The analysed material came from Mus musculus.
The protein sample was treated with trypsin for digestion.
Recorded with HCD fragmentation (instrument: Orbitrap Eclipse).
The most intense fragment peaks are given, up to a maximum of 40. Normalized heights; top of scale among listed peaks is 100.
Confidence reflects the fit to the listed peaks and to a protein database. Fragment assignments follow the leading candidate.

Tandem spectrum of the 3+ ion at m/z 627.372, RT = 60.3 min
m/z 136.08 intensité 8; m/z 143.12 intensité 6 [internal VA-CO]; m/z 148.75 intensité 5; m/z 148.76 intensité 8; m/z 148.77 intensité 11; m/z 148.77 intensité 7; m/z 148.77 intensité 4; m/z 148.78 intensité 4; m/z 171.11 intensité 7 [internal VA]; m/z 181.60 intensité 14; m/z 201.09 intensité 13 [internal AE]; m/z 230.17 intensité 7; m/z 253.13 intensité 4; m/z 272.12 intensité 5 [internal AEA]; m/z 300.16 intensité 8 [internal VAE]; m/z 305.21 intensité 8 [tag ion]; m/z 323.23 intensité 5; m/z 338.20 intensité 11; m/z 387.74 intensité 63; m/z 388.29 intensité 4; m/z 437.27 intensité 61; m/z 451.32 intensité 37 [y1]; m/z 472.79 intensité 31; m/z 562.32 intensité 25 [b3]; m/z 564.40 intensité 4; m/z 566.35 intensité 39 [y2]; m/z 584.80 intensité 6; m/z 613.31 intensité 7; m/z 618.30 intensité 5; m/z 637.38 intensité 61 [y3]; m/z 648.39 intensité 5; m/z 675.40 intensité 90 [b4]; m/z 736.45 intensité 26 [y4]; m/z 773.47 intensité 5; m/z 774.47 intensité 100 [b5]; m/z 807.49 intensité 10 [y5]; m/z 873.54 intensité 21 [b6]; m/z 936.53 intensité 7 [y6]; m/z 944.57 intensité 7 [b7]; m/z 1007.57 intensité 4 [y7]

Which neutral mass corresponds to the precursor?
Using (m/z − 1.00728) × 3, the mass is 1879.094 Da.

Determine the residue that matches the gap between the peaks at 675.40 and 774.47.
Gap of 99.07 observed, consistent with residue mass 99.07 for valine (V).

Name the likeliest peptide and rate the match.
[TMTpro]-DAALVVAEAVADK[TMTpro]
How sure: almost certain, 99%
Next best: none close